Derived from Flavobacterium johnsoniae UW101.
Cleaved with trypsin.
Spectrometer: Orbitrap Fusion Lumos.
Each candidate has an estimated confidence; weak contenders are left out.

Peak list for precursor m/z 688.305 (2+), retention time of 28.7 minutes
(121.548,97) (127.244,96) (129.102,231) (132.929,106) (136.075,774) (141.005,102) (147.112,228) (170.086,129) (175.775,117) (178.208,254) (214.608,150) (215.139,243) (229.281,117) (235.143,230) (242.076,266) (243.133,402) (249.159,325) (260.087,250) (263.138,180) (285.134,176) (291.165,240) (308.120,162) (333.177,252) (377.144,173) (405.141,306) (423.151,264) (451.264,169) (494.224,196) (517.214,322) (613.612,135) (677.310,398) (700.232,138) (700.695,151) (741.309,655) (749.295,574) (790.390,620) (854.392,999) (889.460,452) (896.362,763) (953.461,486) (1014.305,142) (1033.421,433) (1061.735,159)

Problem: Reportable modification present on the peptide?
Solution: Yes. The peptide carries the following: oxidation on M8.

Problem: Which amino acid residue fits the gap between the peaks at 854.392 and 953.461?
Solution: Between the peaks lies a gap of 99.069, matching valine (V), for which the residue mass is 99.068.

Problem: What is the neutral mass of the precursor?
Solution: 1374.595 Da, where the mass equals 2 times (m/z − 1.00728).

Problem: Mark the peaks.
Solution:
* 147.112 = y1
* 291.165 = y3
* 741.309 = y7
* 854.392 = y8
* 953.461 = y9
* 260.087 = b3
* 423.151 = b4
* 129.102 = y1-H2O
* 677.310 = y7-CH4SO
* 790.390 = y8-CH4SO
* 889.460 = y9-CH4SO
* 242.076 = b3-H2O
* 405.141 = b4-H2O
* 136.075 = imm. Y

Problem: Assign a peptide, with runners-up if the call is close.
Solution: DGSYVITM(ox)SDGSK
Reliability: very strong

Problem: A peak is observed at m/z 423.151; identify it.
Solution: At m/z 423.151 the ion is b4, which denotes the first 4 residues (DGSY), charge 1+.

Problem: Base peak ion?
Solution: For m/z 854.392, the assignment is y8: the last 8 residues (ITMSDGSK), charge 1+.

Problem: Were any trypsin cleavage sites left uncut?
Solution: No missed sites.

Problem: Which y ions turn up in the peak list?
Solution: y1, y3, y7, y8 and y9.